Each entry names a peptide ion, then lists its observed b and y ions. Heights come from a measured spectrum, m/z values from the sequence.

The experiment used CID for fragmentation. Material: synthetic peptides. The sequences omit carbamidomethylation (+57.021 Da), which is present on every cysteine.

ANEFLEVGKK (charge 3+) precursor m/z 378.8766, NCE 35
820.493   1 = y7+
803.393   1 = b7+
704.325   1 = b6+
673.424   1 = y6+
575.282   1 = b5+
560.340   3 = y5+
532.293   50 = y9++
475.271   100 = y8++
462.198   3 = b4+
431.298   6 = y4+
410.750   33 = y7++
337.216   40 = y6++
332.229   5 = y3+
315.130   4 = b3+
280.674   4 = y5++
275.208   1 = y2+
216.152   5 = y4++
186.087   12 = b2+
166.618   1 = y3++
147.113   1 = y1+

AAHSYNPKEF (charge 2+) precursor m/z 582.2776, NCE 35
1092.511   1 = y9+
1021.474   2 = y8+
998.469   3 = b9+
884.415   37 = y7+
869.426   45 = b8+
797.383   16 = y6+
741.331   9 = b7+
644.279   64 = b6+
634.320   11 = y5+
546.759   7 = y9++
530.236   13 = b5+
520.277   41 = y4+
511.241   89 = y8++
499.738   100 = b9++
442.711   1 = y7++
435.217   23 = b8++
423.224   5 = y3+
399.195   1 = y6++
371.169   2 = b7++
367.172   10 = b4+
295.129   5 = y2+
280.140   17 = b3+
166.086   1 = y1+

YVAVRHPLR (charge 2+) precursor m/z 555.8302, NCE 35
947.590   1 = y8+
936.541   100 = b8+
848.521   6 = y7+
823.457   2 = b7+
777.484   2 = y6+
726.405   26 = b6+
678.416   3 = y5+
589.346   35 = b5+
522.315   59 = y4+
474.299   6 = y8++
468.774   12 = b8++
433.245   4 = b4+
424.764   14 = y7++
412.232   3 = b7++
389.246   2 = y6++
385.256   26 = y3+
363.706   1 = b6++
339.712   2 = y5++
334.176   12 = b3+
288.203   2 = y2+
263.139   15 = b2+
261.661   1 = y4++
175.119   29 = y1+

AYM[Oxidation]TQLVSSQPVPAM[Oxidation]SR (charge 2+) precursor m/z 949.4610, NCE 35
1723.803   2 = b16+
1636.771   2 = b15+
1516.779   1 = y14+
1489.736   2 = b14+
1418.698   1 = b13+
1415.731   1 = y13+
1321.646   71 = b12+
1287.673   7 = y12+
1222.577   2 = b11+
1174.589   10 = y11+
1125.525   38 = b10+
1075.520   37 = y10+
997.466   7 = b9+
988.488   11 = y9+
910.434   8 = b8+
901.456   12 = y8+
832.411   1 = y15++
823.402   27 = b7+
773.397   68 = y7+
758.893   1 = y14++
724.333   7 = b6+
708.369   1 = y13++
676.345   3 = y6+
644.340   1 = y12++
611.249   2 = b5+
577.276   100 = y5+
483.191   1 = b4+
480.223   1 = y4+
451.232   1 = y8++
409.186   2 = y3+
382.143   1 = b3+